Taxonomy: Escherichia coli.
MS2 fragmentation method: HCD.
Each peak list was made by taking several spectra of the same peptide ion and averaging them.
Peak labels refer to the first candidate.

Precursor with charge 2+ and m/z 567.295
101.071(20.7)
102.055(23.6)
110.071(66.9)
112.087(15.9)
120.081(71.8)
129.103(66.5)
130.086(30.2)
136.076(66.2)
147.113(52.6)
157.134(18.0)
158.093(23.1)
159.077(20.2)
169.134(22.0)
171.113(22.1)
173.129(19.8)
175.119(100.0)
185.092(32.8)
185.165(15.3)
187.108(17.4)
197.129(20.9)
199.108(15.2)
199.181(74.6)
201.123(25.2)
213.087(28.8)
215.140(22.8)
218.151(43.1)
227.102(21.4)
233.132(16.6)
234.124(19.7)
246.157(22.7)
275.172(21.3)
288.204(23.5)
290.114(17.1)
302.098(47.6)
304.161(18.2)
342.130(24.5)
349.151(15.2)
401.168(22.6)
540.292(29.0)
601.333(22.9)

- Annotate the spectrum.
  129.103 = y1-H2O, 136.076 = imm Y, 147.113 = y1, 218.151 = y2, 185.092 = a2, 130.086 = y1-NH3, 213.087 = b2, 201.123 = y2-NH3, 342.130 = b3, 102.055 = imm E, 275.172 = y3, 101.071 = imm Q, 349.151 = int(YQG)

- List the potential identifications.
  DPELIYQGAK
Chance of being right: 99%
Lower-ranked matches: n/a

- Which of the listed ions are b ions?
  b2 and b3.

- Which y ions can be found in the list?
  y1, y2 and y3.

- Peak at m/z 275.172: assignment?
  That peak, m/z 275.172, is y3: the last 3 residues (GAK), charge 1+.